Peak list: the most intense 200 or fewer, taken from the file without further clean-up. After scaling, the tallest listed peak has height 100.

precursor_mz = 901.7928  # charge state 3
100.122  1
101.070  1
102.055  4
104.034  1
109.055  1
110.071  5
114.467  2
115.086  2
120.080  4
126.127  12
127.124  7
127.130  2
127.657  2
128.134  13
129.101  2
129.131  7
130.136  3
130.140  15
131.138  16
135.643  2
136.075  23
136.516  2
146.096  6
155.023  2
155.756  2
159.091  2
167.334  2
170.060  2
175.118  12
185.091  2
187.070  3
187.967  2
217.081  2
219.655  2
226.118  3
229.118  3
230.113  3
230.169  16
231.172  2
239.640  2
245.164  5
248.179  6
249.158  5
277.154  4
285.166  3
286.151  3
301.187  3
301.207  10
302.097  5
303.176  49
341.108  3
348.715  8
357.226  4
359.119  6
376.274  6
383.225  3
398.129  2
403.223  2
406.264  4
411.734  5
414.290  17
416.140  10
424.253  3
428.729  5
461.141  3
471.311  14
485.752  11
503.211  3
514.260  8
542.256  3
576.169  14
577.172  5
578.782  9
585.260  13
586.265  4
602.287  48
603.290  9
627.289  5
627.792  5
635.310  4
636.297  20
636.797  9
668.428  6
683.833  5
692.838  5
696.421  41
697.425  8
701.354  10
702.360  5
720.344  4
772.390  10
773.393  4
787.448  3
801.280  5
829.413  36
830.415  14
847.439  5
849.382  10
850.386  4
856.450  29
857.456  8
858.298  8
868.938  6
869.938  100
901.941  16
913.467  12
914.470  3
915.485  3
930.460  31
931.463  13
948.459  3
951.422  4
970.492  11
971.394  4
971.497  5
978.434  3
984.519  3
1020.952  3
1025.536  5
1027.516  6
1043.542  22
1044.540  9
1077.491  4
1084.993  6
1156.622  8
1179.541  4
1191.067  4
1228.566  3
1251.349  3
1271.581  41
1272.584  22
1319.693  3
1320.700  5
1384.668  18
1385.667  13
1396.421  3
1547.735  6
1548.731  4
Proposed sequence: (+229.16)-ALGPQC(+57.02)GGGEDLYILTGAVPSDQR
Est. probability: 99%
Elemental formula: C113[13C]4H188N31[15N]O39S | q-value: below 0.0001 | From protein: Endonuclease domain containing 1 (ENDOD1, A0ABI7XBC2) | Position in protein: 185-208 | Organism: Felis catus | Precursor neutral mass: 2702.357 Da | Residues the ladder does not order: P4-Q5, E10-D11, P20-D22
Ions assigned:
175.118 y1
303.176 y2
602.287 y5
701.354 y6
772.390 y7
829.413 y8
930.460 y9
1043.542 y10
1156.622 y11
1319.693 y12
301.207 b1
414.290 b2
471.311 b3
696.421 b5
856.450 b6
913.467 b7
970.492 b8
1027.516 b9
1271.581 b11
1384.668 b12
1547.735 b13
285.166 y2-H2O
286.151 y2-NH3
585.260 y5-NH3
1025.536 y10-H2O
668.428 a5
185.091 internal PS
187.070 internal GE
226.118 internal PQ
229.118 internal DL
230.113 internal TGA
249.158 internal LY-CO
277.154 internal LY
302.097 internal GED
359.119 internal GGED
101.070 Q immonium
102.055 E immonium
136.075 Y immonium
230.169 cleaved tag
126.127 tag reporter
127.124 tag reporter
127.130 tag reporter
128.134 tag reporter
129.131 tag reporter
130.136 tag reporter
130.140 tag reporter
131.138 tag reporter
231.172 cleaved tag M+1
586.265 y5-NH3 M+1
603.290 y5 M+1
697.425 b5 M+1
702.360 y6 M+1
773.393 y7 M+1
830.415 y8 M+1
857.456 b6 M+1
914.470 b7 M+1
931.463 y9 M+1
971.497 b8 M+1
1044.540 y10 M+1
1272.584 b11 M+1
1385.667 b12 M+1
1548.731 b13 M+1

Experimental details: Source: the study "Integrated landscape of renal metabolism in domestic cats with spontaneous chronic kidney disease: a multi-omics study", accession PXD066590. The sample originates from Felis catus. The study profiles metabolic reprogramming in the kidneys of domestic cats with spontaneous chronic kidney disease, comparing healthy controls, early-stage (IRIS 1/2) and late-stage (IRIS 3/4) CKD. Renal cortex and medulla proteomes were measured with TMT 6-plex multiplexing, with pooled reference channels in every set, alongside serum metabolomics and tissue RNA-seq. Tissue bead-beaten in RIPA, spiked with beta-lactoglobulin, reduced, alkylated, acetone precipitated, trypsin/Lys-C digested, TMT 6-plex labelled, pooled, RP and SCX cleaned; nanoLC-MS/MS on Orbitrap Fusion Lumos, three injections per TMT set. Conditions of this sample: material: kidney cortex. Protease for the digest: trypsin. The experiment used Orbitrap Fusion Lumos as its mass spectrometer.